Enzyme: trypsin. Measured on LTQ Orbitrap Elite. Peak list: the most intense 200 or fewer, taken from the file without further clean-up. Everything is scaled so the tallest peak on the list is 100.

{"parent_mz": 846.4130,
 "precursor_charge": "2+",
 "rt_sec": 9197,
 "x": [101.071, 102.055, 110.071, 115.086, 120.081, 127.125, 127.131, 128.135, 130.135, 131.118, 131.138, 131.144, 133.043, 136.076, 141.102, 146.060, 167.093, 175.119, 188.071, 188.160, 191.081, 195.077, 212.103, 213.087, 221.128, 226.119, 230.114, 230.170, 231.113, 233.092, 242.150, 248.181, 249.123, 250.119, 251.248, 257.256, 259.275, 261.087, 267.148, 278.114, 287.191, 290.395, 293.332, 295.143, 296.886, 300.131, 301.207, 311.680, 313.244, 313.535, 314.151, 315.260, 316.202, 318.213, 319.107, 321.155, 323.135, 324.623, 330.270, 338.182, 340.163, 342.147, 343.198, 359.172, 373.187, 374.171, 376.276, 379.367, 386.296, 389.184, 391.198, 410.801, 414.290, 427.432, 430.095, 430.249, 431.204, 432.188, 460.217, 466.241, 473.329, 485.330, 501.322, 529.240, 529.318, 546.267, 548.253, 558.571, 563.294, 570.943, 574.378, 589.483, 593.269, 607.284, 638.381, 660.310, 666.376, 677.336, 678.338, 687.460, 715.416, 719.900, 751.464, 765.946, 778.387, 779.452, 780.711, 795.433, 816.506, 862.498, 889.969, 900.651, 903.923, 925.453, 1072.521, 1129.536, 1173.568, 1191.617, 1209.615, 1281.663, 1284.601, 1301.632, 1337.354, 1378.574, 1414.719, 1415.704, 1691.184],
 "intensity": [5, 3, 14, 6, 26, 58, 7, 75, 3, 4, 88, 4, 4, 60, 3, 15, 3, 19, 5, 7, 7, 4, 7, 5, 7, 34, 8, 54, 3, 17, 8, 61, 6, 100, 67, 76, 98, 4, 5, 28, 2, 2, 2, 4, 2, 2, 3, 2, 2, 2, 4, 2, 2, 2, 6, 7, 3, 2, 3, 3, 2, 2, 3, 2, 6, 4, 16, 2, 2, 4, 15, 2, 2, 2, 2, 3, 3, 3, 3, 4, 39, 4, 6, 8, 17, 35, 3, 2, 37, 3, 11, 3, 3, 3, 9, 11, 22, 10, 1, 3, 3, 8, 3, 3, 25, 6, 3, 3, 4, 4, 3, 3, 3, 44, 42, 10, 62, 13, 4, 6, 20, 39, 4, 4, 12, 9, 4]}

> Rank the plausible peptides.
{"NYLQTFFTNPQYR": "high"}

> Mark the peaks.
a2: 250.119
reporter: 131.138
reporter: 128.135
y9: 1173.568
immonium Y: 136.076
reporter: 127.125
y7: 925.453
y8: 1072.521
y10: 1301.632
y4: 563.294
y4-NH3: 546.267
internal-PQ: 226.119
b2: 278.114
immonium F: 120.081
y6: 778.387
y10-NH3: 1284.601
y1: 175.119
b3: 391.198
y11: 1414.719
y5-NH3: 660.310
b9: 1129.536
y5: 677.336
internal-QT: 230.114
internal-LQ: 242.150
y2-NH3: 321.155
reporter: 127.131
internal-TF-CO: 221.128
internal-NP: 212.103
internal-TF: 249.123
b3-H2O: 373.187
internal-FF-CO: 267.148
immonium Q: 101.071
b2-NH3: 261.087
b3-NH3: 374.171
y3: 466.241
internal-PQY: 389.184
internal-FF: 295.143
reporter: 131.144
internal-LQT: 343.198
reporter: 130.135
y2: 338.182
internal-TF-H2O: 231.113
internal-FTNP: 460.217
internal-NPQ: 340.163
y5 iso1: 678.338

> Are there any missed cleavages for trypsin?
No, none.